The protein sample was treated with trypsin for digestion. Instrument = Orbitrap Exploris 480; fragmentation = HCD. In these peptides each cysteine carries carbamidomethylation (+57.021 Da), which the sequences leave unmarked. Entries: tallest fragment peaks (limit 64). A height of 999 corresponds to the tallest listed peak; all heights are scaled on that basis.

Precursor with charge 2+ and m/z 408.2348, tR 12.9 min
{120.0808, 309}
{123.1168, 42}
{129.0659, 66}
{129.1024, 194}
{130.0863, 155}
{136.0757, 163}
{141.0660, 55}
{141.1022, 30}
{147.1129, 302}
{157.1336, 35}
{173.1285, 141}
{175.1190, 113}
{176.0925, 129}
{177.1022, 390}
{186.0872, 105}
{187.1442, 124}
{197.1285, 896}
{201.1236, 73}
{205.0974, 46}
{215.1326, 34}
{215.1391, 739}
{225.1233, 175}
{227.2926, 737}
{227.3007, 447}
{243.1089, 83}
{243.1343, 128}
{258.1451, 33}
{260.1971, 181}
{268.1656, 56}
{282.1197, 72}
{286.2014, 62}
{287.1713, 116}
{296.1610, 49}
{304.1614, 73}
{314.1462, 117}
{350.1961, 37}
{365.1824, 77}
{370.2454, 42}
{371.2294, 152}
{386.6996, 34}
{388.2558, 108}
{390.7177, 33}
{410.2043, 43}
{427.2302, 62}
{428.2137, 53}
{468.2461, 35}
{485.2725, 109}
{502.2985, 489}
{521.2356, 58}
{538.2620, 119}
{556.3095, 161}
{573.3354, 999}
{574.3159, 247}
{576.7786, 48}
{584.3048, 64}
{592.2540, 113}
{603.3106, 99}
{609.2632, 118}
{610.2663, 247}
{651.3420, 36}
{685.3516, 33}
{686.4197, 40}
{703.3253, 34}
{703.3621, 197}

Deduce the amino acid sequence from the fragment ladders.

Converting the precursor at m/z 408.2348 (2+) to neutral mass gives 814.455 Da.

y-ion ladder, read starting at the C-terminus, from H2O plus a proton (19.018):
y1 147.1129: +128.0951 = K
y2 260.1971: +113.0842 = L/I
y3 388.2558: +128.0587 = Q
y4 502.2985: +114.0427 = N
y5 573.3354: +71.0369 = A
y6 686.4197: +113.0843 = L/I
The last y ion falls 129.04 short of MH+, which corresponds to E

b ions, from the N-terminus, starting at a proton (1.007):
b2 243.1343: +242.1270 = a gap, perhaps E + L/I, or K + N
b4 428.2137: +185.0794 = a gap, perhaps A + N, or G + Q
Gap between the last b ion and the whole peptide (MH+, less water): 369.24 = a gap (residues unknown)

ELANQLK is the matched peptide, and its calculated mass is 814.455 Da. The steps do not tell L from I, so the letters chosen there are not shown by the ladders.

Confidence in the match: almost certain
Ion assignments: 573.3354 (y5) | 215.1391 (a2) | 502.2985 (y4) | 147.1129 (y1) | 129.1024 (y1-18) | 260.1971 (y2) | 225.1233 (b2-18) | 556.3095 (y5-17) | 130.0863 (y1-17) | 371.2294 (y3-17) | 243.1343 (b2) | 538.2620 (b5-18) | 314.1462 (internal-ANQ) | 287.1713 (y5^2+) | 485.2725 (y4-17) | 388.2558 (y3) | 186.0872 (internal-AN) | 243.1089 (internal-NQ) | 427.2302 (internal-LANQ) | 428.2137 (b4) | 296.1610 (b3-18) | 410.2043 (b4-18) | 370.2454 (y3-18) | 686.4197 (y6) | 651.3420 (b6-18)